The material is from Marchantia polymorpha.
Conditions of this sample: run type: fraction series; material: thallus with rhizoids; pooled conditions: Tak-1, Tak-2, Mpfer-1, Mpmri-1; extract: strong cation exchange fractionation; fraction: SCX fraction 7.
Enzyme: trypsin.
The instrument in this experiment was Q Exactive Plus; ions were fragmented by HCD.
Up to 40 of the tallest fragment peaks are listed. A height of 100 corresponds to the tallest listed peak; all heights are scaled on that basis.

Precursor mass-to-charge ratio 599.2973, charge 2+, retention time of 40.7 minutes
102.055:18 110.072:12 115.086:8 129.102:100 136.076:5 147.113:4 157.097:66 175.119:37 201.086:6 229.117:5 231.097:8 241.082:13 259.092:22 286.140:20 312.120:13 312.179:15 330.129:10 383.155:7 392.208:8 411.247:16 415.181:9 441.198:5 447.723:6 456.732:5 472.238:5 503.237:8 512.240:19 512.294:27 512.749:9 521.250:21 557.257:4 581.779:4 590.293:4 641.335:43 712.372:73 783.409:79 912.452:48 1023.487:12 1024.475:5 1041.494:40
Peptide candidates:
- GVEEAAETVHR - 0.99
Mods: none
Theoretical neutral mass: 1196.5786 Da
Precursor mass error: +1.2 ppm
Explained intensity: 93%
Cleavages seen: 9 of 10
Cleavage: one end was not made by the enzyme
Labelled peaks: 102.055 imm(E); 110.072 imm(H); 129.102 a(2); 157.097 b(2); 175.119 y(1); 201.086 internal EA; 229.117 internal VE; 231.097 internal ET; 241.082 internal EE-18; 259.092 internal EE; 286.140 b(3); 312.120 internal EEA-18; 312.179 y(2); 330.129 internal EEA; 392.208 y(7)^2; 411.247 y(3); 415.181 b(4); 447.723 y(8)-18^2; 456.732 y(8)^2; 503.237 b(10)-18^2; 512.240 b(10)^2; 512.294 y(4); 521.250 y(9)^2; 557.257 b(6); 590.293 precursor-18^2; 641.335 y(5); 712.372 y(6); 783.409 y(7); 912.452 y(8); 1024.475 y(9)-17; 1041.494 y(9)